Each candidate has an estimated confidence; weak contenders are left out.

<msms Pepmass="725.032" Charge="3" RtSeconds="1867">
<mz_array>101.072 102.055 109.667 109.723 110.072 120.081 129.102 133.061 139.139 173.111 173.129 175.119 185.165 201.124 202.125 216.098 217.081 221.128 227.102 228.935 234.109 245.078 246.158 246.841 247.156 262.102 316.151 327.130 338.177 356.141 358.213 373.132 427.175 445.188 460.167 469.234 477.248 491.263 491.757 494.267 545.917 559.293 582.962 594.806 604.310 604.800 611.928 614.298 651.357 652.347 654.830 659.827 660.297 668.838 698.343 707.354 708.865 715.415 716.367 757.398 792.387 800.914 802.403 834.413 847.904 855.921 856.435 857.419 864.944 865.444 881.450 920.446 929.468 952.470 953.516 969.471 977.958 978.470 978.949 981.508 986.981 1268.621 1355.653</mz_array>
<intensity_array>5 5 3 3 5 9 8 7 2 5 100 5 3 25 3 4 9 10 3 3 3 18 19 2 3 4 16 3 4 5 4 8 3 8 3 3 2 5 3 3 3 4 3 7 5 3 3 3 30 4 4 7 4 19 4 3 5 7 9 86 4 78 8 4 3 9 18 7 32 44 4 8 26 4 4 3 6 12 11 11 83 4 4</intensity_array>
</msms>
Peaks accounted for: {"175.119": "y1 +R", "246.158": "y2 +A", "715.415": "y6", "358.213": "y6^2+", "559.293": "y10^2+", "594.806": "y11^2+ +A", "651.357": "y12^2+ +I", "708.865": "y13^2+ +D", "757.398": "y14^2+ +P", "800.914": "y15^2+ +S", "864.944": "y16^2+ +Q", "929.468": "y17^2+ +E", "986.981": "y18^2+ +D", "201.124": "b2 +SI", "316.151": "b3 +D", "445.188": "b4 +E", "660.297": "b6 +QS", "792.387": "y15-NH3^2+", "855.921": "y16-H2O^2+", "856.435": "y16-NH3^2+", "920.446": "y17-H2O^2+", "977.958": "y18-H2O^2+", "978.470": "y18-NH3^2+", "427.175": "b4-H2O", "173.129": "a2", "216.098": "QS internal", "217.081": "DE-CO internal", "245.078": "DE internal", "460.167": "DEQS internal", "101.072": "immonium Q", "102.055": "immonium E", "202.125": "b2 M+1", "865.444": "y16^2+ M+1"}
Likeliest peptide: SIDEQSPDIAMGVDRALEAR (90%)
Modifications: none | Theoretical neutral mass: 2172.0481 Da | Cleavages seen: 12 of 19 | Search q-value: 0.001 | Protein match: S-adenosylmethionine synthase (metK, A0A6N7IPI2) | Measured neutral mass: 2172.074 Da

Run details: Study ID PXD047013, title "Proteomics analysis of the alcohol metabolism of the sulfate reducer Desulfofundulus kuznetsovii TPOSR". The sample was prepared from Desulfofundulus sp. TPOSR. Recorded for this sample: strain: TPOSR (DSM 110707); genome: GCF_011393055.1; material: cells; time: mid-exponential phase. Digestion of the proteins employed trypsin. Recorded with HCD fragmentation (instrument: Orbitrap Exploris 480).